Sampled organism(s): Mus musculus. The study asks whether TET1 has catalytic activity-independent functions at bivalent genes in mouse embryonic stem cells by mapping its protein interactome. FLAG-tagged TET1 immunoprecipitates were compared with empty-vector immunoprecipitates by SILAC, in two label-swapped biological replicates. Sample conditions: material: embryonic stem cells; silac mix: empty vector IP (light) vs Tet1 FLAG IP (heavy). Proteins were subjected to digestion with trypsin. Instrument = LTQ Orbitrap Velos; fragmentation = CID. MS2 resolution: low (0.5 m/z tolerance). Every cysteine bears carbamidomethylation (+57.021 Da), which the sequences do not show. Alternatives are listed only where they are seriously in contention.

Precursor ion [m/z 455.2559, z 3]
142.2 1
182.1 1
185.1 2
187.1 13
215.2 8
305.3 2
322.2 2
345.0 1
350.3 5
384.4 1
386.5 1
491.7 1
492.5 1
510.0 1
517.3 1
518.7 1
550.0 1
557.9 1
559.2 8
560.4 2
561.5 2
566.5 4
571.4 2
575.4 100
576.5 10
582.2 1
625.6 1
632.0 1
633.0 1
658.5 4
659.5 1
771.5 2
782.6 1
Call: TILQHLSEAWR[+10.0083]
Match confidence: 99%
Alternative assignments: none found
Modifications: a heavy SILAC label on R11
Error: +12.8 ppm
Share of listed intensity explained: 70%
Cleavages seen: 3 of 10
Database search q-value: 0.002
Protein match: Pre-mRNA-processing-splicing factor 8 (Prpf8, Q99PV0)
Location: 708-718
Order not shown by the fragments: T1-I2, L3-H5, S7-R11
What each peak is:
142.2 1 ?
182.1 1 ?
185.1 2 ?
187.1 13 a2
215.2 8 b2
305.3 2 ?
322.2 2 ?
345.0 1 ?
350.3 5 ?
384.4 1 ?
386.5 1 ?
491.7 1 ?
492.5 1 ?
510.0 1 ?
517.3 1 ?
518.7 1 ?
550.0 1 ?
557.9 1 ?
559.2 8 ?
560.4 2 ?
561.5 2 ?
566.5 4 y9-H2O^2
571.4 2 ?
575.4 100 y9^2
576.5 10 ?
582.2 1 ?
625.6 1 ?
632.0 1 ?
633.0 1 ?
658.5 4 y5
659.5 1 y5 13C
771.5 2 y6
782.6 1 ?